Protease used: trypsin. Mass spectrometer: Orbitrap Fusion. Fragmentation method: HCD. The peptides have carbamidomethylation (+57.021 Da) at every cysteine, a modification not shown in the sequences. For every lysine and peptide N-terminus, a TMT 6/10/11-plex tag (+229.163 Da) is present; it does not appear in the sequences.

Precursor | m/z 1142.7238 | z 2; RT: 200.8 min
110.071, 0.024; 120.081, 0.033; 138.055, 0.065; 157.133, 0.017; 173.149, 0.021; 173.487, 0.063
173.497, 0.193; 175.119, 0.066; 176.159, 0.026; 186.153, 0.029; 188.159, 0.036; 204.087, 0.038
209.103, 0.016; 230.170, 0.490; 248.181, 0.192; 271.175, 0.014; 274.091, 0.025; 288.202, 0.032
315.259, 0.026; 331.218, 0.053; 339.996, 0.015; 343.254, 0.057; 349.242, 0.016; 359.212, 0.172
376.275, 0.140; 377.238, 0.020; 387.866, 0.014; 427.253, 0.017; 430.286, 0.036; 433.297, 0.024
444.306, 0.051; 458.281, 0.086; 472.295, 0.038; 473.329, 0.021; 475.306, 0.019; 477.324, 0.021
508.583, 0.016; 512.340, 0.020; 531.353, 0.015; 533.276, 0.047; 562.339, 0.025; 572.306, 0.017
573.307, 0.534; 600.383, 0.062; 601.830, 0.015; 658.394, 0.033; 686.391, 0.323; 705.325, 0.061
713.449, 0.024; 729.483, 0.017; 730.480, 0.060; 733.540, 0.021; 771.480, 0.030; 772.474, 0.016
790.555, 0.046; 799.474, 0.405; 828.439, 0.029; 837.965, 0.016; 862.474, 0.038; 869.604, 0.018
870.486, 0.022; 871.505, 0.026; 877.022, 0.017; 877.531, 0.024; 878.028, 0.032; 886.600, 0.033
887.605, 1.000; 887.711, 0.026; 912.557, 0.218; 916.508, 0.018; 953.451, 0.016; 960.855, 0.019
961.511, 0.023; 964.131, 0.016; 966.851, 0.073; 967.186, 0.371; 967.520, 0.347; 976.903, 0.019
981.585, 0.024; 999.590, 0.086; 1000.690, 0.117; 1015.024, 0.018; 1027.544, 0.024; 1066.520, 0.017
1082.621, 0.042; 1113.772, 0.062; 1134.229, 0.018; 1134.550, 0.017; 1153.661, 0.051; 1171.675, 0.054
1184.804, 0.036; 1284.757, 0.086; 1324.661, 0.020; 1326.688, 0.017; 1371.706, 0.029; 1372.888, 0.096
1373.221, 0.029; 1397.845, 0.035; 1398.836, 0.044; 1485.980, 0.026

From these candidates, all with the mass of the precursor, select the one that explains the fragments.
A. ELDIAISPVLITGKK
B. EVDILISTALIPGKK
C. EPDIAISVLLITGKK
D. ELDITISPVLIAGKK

Option B. The counts of b and y ions that match are 5 for A, 18 for B, 4 for C and 5 for D.

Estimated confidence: 0.99
Annotation:
376.28  y1+ +K
790.56  y3+ +GK
887.61  y4+ +P
1000.69  y5+ +I
1113.77  y6+ +L
1184.80  y7+ +A
1372.89  y9+ +ST
1485.98  y10+ +I
359.21  b1+ +E
458.28  b2+ +V
573.31  b3+ +D
686.39  b4+ +I
799.47  b5+ +L
912.56  b6+ +I
999.59  b7+ +S
1171.68  b9+ +TA
1284.76  b10+ +L
1397.85  b11+ +I
981.59  b7-H2O+
1082.62  b8-H2O+
1153.66  b9-H2O+
331.22  a1+
430.29  a2+
658.39  a4+
771.48  a5+
512.34  internal-PGK
230.17  tag ion